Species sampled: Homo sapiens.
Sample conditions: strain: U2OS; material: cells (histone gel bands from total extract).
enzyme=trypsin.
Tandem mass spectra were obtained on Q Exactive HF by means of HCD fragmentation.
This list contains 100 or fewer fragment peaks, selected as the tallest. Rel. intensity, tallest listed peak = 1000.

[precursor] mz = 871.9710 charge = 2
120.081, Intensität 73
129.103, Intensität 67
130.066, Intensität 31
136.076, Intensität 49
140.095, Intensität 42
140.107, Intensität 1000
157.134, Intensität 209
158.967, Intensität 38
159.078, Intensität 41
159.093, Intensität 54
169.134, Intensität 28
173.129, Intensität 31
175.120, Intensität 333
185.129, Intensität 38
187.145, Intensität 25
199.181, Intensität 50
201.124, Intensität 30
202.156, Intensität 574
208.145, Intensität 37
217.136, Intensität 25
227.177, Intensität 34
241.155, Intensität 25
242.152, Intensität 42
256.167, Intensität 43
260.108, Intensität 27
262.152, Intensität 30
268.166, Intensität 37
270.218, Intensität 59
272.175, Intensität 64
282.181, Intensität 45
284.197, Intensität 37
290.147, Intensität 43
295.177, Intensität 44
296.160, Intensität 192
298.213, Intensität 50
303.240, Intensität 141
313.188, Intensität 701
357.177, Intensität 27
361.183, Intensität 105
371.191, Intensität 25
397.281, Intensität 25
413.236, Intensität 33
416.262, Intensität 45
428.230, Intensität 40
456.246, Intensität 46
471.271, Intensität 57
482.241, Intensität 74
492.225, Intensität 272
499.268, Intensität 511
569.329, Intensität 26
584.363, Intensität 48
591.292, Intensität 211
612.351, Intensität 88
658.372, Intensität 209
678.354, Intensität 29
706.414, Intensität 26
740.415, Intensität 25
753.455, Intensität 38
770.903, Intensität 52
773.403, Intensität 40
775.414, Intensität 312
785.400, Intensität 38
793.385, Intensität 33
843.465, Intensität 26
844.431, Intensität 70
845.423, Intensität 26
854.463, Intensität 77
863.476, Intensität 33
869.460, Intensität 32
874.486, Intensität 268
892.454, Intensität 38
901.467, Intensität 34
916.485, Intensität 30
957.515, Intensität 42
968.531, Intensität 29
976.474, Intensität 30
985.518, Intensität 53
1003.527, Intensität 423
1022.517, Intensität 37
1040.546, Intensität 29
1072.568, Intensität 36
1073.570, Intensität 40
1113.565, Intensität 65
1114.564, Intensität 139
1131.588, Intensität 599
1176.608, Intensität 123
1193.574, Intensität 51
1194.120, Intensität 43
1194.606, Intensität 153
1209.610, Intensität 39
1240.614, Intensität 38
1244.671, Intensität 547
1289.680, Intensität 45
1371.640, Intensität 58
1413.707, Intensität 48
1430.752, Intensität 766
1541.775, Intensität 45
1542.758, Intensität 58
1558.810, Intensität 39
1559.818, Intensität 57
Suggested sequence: K(prop)QWLQEVK(prop)VMADR
P(correct): 0.90
Elemental formula: C78H127N21O22S
Monoisotopic mass: 1741.9185 Da
Error: +5.1 ppm
Matched intensity: 58%
Bonds covered: 12 of 12
From protein: Aspartate aminotransferase, mitochondrial (GOT2, P00505)
Peak assignments:
* 157.134 = a1
* 159.093 = Imm-W
* 175.120 = y1
* 242.152 = int. LQ
* 284.197 = int. VK(prop)
* 290.147 = y2
* 295.177 = b2-H2O
* 296.160 = b2-NH3
* 313.188 = b2
* 357.177 = int. QEV
* 361.183 = y3
* 371.191 = int. LQE
* 428.230 = int. QWL
* 471.271 = a3
* 482.241 = b3-NH3
* 492.225 = y4
* 499.268 = b3
* 591.292 = y5
* 612.351 = b4
* 740.415 = b5
* 770.903 = y12-H2O++
* 775.414 = y6
* 869.460 = b6
* 874.486 = y7
* 968.531 = b7
* 985.518 = y8-H2O
* 1003.527 = y8
* 1114.564 = y9-NH3
* 1131.588 = y9
* 1244.671 = y10
* 1430.752 = y11
* 1541.775 = y12-NH3
* 1558.810 = y12
* 1559.818 = y12 13C